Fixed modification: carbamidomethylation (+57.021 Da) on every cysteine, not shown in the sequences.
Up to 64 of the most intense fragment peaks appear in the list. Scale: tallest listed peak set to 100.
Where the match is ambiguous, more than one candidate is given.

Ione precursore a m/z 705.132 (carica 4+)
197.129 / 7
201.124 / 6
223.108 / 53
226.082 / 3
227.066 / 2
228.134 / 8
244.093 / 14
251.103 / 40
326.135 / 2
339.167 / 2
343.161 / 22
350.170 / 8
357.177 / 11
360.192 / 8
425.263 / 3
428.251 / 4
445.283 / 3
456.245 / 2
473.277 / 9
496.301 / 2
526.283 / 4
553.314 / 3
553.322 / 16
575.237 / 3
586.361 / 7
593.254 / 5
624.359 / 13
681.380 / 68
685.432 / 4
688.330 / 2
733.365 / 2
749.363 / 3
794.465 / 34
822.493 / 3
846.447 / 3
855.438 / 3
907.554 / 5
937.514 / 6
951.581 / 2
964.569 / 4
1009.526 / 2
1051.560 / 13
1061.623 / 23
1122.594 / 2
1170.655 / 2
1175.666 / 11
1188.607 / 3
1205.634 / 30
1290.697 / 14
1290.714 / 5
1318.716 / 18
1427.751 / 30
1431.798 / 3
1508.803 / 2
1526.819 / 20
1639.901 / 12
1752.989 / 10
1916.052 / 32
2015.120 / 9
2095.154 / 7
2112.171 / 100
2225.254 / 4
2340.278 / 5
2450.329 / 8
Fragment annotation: 197.129 = int PV; 223.108 = a2; 228.134 = int VQ; 244.093 = int QD; 251.103 = b2; 343.161 = int VQD; 350.170 = b3; 357.177 = int QDI; 360.192 = int PVY; 425.263 = y3; 456.245 = int VQDI; 473.277 = int IPVY; 496.301 = y4; 553.322 = y5; 586.361 = int PVYLI; 593.254 = b5; 624.359 = y6; 681.380 = y7; 685.432 = int PVYLIV; 688.330 = b6-H2O; 794.465 = y8; 907.554 = y9; 964.569 = y10; 1061.623 = y11; 1170.655 = y22++; 1175.666 = y12; 1188.607 = b23-NH3++; 1290.697 = y13; 1427.751 = y14; 1508.803 = y15-H2O; 1526.819 = y15; 1639.901 = y16; 1752.989 = y17; 1916.052 = y18; 2015.120 = y19; 2095.154 = y20-NH3; 2112.171 = y20; 2225.254 = y21; 2340.278 = y22; 2450.329 = y23-H2O
Likeliest peptide: SYVQDIPVYLIVHDNPGLLGAGAHLR - near certain, 99%
Intensity explained: 83%
Bond coverage: 22 of 25
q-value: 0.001
Residues the ladder does not order: S1-Y2, H24-R26

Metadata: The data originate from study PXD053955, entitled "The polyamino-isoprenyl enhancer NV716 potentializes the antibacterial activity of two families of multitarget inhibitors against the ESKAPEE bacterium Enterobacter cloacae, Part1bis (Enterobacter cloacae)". Origin (species): Enterobacter cloacae. Experimental condition: strain: ATCC 23355; material: cell lysate; extract: streptavidin enrichment of click-labelled proteins. Protease used: trypsin. Tandem mass spectra were obtained on Q Exactive Plus. Fragments with a clear isotope pattern were recalculated as singly charged ions.